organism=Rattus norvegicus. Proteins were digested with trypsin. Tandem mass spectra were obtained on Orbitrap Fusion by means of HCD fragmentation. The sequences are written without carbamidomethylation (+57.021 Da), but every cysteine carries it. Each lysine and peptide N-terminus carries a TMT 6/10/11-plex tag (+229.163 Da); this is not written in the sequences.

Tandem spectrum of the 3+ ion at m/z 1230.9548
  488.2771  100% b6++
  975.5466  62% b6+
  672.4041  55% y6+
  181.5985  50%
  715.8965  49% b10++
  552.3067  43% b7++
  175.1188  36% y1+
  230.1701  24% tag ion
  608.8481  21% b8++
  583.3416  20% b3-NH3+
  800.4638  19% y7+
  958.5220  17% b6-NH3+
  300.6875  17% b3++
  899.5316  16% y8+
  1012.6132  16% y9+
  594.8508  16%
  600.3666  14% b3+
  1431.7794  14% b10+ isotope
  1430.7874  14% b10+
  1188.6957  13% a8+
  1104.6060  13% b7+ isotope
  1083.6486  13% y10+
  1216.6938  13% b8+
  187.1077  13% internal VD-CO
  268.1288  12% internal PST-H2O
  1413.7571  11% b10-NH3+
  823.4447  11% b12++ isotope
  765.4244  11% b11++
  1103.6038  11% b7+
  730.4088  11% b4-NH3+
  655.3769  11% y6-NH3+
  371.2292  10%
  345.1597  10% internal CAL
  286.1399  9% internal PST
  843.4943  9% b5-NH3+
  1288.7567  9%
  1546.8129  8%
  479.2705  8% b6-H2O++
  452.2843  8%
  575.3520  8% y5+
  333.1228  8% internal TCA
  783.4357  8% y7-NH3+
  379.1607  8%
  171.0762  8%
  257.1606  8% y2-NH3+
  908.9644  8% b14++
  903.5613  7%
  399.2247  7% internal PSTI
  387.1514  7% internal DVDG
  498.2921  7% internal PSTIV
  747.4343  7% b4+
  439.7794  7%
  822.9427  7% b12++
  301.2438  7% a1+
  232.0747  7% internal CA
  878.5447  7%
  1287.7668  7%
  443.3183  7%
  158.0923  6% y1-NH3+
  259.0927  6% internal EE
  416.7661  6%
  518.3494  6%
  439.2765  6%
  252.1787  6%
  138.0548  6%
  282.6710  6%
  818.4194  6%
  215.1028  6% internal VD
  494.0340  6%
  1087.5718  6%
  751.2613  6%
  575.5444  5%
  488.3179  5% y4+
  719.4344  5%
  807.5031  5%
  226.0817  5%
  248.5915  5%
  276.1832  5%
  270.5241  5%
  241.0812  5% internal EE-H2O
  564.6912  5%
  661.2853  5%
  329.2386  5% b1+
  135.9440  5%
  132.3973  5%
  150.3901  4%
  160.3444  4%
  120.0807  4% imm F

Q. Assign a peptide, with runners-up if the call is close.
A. VRDFLDQLVDVDGDEEAGGSTCALVQPSTIVR, probability 0.99

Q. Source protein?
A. RAS protein activator like 1 (Rasal1, D3ZHY9), residues 537 to 568.

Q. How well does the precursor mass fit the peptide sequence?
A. The error is +0.4 ppm relative to the theoretical m/z of 1230.9543.

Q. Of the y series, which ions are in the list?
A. y1, y4, y5, y6, y7, y8, y9 and y10.

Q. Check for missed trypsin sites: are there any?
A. 1 in total, after R2.